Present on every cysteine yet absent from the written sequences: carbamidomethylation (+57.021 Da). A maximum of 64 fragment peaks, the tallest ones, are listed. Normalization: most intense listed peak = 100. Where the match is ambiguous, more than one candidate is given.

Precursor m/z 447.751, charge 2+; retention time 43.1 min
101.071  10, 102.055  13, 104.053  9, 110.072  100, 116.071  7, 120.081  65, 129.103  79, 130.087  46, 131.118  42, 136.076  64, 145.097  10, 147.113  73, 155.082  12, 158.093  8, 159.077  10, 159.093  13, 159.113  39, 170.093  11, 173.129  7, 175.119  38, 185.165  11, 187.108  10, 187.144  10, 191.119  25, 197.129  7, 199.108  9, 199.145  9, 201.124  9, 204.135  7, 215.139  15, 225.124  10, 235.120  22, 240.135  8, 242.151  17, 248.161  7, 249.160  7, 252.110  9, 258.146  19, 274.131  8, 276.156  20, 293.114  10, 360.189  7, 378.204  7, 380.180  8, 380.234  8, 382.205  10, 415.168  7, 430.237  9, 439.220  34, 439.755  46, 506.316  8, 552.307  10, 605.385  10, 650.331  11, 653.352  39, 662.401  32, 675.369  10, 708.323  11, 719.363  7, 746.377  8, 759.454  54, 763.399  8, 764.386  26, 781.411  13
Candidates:
- LQTLYEK | firm, 99%
Modified residues: none | Molecular formula: C41H67N9O13 | Intensity explained: 39% | Bond coverage: 6 of 6 | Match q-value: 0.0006 | Organism: Bombyx mori | Observed mass: 893.487 Da | Stretches of unproven order: none
Peak labels: 147.11 y1 | 276.16 y2 | 439.22 y3 | 552.31 y4 | 653.35 y5 | 781.41 y6 | 242.15 b2 | 129.10 y1-H2O | 130.09 y1-NH3 | 258.15 y2-H2O | 763.40 y6-H2O | 764.39 y6-NH3 | 382.21 y6-H2O^2+ | 225.12 b2-NH3 | 378.20 TLY internal | 101.07 imm. Q | 102.06 imm. E | 136.08 imm. Y

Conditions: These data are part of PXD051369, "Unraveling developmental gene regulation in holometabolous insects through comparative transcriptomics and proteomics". The biological material was derived from Bombyx mori. The sample: material: whole animal; time: pupa, day 3 post-pupation; stage: pupa. Peptides were generated by digestion with trypsin. Setup: Orbitrap Exploris 480, HCD.